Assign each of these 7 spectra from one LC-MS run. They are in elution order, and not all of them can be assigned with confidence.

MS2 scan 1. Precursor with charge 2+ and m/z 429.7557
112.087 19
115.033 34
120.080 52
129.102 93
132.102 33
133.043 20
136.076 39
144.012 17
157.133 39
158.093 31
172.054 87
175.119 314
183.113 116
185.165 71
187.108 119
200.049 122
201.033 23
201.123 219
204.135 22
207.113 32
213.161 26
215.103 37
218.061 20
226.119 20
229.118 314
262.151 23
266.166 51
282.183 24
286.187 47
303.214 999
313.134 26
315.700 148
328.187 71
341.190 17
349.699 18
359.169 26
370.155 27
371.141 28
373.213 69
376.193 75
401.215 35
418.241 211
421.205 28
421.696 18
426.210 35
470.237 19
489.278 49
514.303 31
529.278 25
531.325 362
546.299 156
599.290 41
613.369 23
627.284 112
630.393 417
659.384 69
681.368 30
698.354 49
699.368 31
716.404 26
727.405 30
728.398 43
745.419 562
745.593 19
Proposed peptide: LDVLDKR
Confidence: very high, 99%
Matched intensity: 71%
Fragment ions: 112.087 (immonium R-NH3), 158.093 (y1-NH3), 175.119 (y1), 185.165 (VL-CO internal), 187.108 (DV-CO internal), 201.123 (a2), 213.161 (VL internal), 215.103 (DV internal), 229.118 (b2), 266.166 (y4(2+)), 286.187 (y2-NH3), 303.214 (y2), 315.700 (y5(2+)), 328.187 (b3), 373.213 (y6(2+)), 401.215 (y3-NH3), 418.241 (y3), 514.303 (y4-NH3), 531.325 (y4), 613.369 (y5-NH3), 630.393 (y5), 727.405 (y6-H2O), 728.398 (y6-NH3), 745.419 (y6)

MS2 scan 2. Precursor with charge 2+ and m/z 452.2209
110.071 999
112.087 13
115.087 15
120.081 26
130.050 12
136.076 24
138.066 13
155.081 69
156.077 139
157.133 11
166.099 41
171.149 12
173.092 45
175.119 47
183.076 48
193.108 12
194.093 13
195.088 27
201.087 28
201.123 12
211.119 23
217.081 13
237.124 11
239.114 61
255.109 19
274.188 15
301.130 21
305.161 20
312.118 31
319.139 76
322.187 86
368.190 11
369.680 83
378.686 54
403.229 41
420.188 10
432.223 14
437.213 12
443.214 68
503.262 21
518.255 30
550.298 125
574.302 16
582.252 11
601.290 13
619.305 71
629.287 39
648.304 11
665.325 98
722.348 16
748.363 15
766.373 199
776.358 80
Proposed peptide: HTDLDRF
Confidence: very high, 99%
Matched intensity: 62%
Fragment ions: 110.071 (immonium H), 112.087 (immonium R-NH3), 120.081 (immonium F), 211.119 (a2), 217.081 (TD internal), 239.114 (b2), 305.161 (y2-NH3), 322.187 (y2), 369.680 (b6(2+)), 420.188 (y3-NH3), 437.213 (y3), 443.214 (prec-H2O(2+)), 550.298 (y4), 582.252 (b5), 648.304 (y5-NH3), 665.325 (y5), 748.363 (y6-H2O), 766.373 (y6)

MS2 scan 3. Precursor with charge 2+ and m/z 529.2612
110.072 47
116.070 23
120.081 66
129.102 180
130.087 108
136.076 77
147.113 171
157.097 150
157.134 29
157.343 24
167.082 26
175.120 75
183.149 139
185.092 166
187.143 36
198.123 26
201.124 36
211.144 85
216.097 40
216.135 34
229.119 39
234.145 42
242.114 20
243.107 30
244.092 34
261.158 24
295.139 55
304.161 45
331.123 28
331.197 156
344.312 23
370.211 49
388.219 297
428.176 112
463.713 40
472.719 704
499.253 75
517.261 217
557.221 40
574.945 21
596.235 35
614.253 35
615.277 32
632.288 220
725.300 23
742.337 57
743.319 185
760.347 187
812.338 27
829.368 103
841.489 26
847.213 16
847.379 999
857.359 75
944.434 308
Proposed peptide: LPSQDEGPSK
Confidence: very high, 99%
Matched intensity: 84%
Fragment ions: 129.102 (y1-H2O), 130.087 (y1-NH3), 147.113 (y1), 157.097 (PS-CO internal), 167.082 (PS-H2O internal), 183.149 (a2), 185.092 (PS internal), 211.144 (b2), 216.097 (SQ internal), 216.135 (y2-H2O), 234.145 (y2), 242.114 (GPS internal), 244.092 (QD internal), 331.123 (SQD internal), 331.197 (y3), 370.211 (y4-H2O), 388.219 (y4), 428.176 (PSQD internal), 463.713 (y9-H2O(2+)), 472.719 (y9(2+)), 499.253 (y5-H2O), 517.261 (y5), 557.221 (PSQDE internal), 632.288 (y6), 742.337 (y7-H2O), 743.319 (y7-NH3), 760.347 (y7), 829.368 (y8-H2O), 847.379 (y8), 944.434 (y9)

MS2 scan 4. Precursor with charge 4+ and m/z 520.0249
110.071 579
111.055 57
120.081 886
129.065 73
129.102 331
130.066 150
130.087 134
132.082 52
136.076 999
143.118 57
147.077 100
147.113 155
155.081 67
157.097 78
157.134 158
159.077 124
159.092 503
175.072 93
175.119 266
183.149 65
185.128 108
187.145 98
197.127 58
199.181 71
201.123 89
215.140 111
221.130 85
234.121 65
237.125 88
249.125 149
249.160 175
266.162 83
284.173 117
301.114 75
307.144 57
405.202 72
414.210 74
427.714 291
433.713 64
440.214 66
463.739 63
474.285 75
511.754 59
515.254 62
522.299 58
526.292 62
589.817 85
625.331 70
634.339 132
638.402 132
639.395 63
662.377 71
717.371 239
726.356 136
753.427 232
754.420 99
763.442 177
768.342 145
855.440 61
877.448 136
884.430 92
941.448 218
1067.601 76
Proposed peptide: SSSGLTYIAEWKGGLLEHK picked at isotope +1
Confidence: high, 90%
Matched intensity: 39%
Fragment ions: 110.071 (immonium H), 129.102 (y1-H2O), 130.087 (y1-NH3), 136.076 (immonium Y), 147.077 (a2), 147.113 (y1), 159.092 (immonium W), 175.072 (b2), 266.162 (y2-H2O), 284.173 (y2), 301.114 (b4-H2O), 589.817 (y10-H2O(2+)), 634.339 (y11(2+)), 753.427 (y7), 1067.601 (y9)

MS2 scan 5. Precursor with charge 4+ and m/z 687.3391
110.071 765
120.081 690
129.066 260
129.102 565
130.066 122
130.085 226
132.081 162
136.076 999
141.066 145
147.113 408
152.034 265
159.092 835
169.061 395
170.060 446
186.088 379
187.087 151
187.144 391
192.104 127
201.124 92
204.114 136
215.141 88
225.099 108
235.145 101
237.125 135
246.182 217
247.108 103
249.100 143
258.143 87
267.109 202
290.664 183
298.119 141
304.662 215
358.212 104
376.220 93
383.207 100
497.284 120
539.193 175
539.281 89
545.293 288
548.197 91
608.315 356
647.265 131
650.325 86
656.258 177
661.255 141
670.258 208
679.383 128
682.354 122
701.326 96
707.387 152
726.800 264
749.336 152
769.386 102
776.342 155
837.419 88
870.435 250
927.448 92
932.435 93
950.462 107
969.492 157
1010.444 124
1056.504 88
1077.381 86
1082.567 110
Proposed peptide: EHSNC(cam)SHQN(deam)PFLVILVTSHPSDVK
Confidence: low, 45%
Other candidates: EHSN(deam)C(cam)SHQNPFLVILVTSHPSDVK - very low, 35%; EHSNC(cam)SHQ(deam)NPFLVILVTSHPSDVK - very low, 15%
Fragment ions under the best match: 110.071 (immonium H), 120.081 (immonium F), 129.102 (y1-H2O), 130.085 (y1-NH3), 147.113 (y1), 246.182 (y2), 249.100 (b2-H2O), 267.109 (b2), 358.212 (PFL internal), 539.193 (b9-H2O(2+)), 545.293 (y5), 548.197 (b9(2+)), 661.255 (b11-H2O(2+)), 670.258 (b11(2+)), 682.354 (y6), 726.800 (b12(2+)), 769.386 (y7), 776.342 (b13(2+)), 870.435 (y8), 969.492 (y9), 1077.381 (b9-H2O), 1082.567 (y10)

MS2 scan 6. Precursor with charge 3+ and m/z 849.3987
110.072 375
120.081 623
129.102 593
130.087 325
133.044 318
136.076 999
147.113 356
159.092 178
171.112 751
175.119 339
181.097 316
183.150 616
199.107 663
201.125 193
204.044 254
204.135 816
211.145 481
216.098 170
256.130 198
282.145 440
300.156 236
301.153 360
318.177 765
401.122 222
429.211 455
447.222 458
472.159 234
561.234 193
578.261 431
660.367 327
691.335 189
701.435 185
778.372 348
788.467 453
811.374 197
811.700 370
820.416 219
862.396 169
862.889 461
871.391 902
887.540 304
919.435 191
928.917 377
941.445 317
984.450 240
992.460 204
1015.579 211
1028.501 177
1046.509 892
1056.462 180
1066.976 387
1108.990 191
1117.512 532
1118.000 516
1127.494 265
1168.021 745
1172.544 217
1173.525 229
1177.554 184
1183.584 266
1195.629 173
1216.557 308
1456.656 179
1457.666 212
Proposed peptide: IPTTFENGRC(cam)IQAN(deam)YSLMENGK picked at isotope +2
Confidence: high, 85%
Matched intensity: 58%
Fragment ions: 120.081 (immonium F), 129.102 (y1-H2O), 130.087 (y1-NH3), 133.044 (immonium C(cam)), 136.076 (immonium Y), 147.113 (y1), 171.112 (PT-CO internal), 181.097 (PT-H2O internal), 183.150 (a2), 199.107 (PT internal), 201.125 (SL internal), 204.135 (y2), 211.145 (b2), 282.145 (PTT-H2O internal), 300.156 (PTT internal), 301.153 (y3-NH3), 318.177 (y3), 429.211 (y4-H2O), 447.222 (y4), 561.234 (y5-NH3), 578.261 (y5), 691.335 (y6), 778.372 (y7), 862.396 (y15-H2O(2+)), 862.889 (y15-NH3(2+)), 871.391 (y15(2+)), 919.435 (y16-H2O(2+)), 941.445 (y8), 984.450 (y17-NH3(2+)), 1056.462 (y9), 1127.494 (y10)

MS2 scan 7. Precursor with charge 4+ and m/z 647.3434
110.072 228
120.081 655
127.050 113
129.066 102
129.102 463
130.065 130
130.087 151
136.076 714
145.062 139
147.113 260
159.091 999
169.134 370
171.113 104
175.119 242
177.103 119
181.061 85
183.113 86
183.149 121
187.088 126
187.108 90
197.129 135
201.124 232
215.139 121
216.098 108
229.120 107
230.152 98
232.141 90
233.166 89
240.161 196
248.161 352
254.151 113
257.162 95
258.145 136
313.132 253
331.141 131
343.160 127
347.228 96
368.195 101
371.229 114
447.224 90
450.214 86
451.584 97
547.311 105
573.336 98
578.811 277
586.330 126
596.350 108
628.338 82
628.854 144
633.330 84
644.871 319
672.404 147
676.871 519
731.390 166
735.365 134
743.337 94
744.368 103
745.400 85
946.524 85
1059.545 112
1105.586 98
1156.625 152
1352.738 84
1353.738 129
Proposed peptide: GSWFLTGVLGSQPVGGQAHM(ox)VLVTK picked at isotope +1
Confidence: high, 90%
Matched intensity: 63%
Fragment ions: 110.072 (immonium H), 120.081 (immonium F), 127.050 (b2-H2O), 129.102 (y1-H2O), 130.087 (y1-NH3), 145.062 (b2), 147.113 (y1), 159.091 (immonium W), 169.134 (PV-CO internal), 171.113 (LG internal), 183.113 (VT-H2O internal), 197.129 (PV internal), 201.124 (VT internal), 215.139 (LT internal), 216.098 (SQ internal), 230.152 (y2-H2O), 248.161 (y2), 254.151 (PVG internal), 258.145 (TGV internal), 313.132 (b3-H2O), 331.141 (b3), 347.228 (y3), 371.229 (LTGV internal), 451.584 (y13(3+)), 578.811 (y11(2+)), 596.350 (y12-CH4SO(2+)), 628.338 (y12(2+)), 644.871 (y13-CH4SO(2+)), 676.871 (y13(2+)), 1156.625 (y11), 1352.738 (y13), 1353.738 (y13 isotope)

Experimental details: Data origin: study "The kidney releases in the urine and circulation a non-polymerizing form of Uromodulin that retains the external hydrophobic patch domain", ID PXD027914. The sample is from Homo sapiens. The study asks whether a non-polymerizing form of uromodulin that keeps the external hydrophobic patch (THP+EHP) exists in urine and serum. Uromodulin was immunoprecipitated from human urine (after removing polymerizing THP) or from serum and digested with trypsin or chymotrypsin to map its C terminus by LC-MS/MS with different fragmentation modes. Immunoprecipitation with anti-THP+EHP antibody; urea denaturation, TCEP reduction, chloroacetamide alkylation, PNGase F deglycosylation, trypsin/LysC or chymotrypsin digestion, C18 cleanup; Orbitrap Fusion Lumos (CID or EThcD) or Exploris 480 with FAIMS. The sample: material: urine; method: Orbitrap Exploris 480, FAIMS 3 compensation voltages, 180 min gradient. Enzymatic digestion was performed using trypsin. Fragment ions were generated by HCD.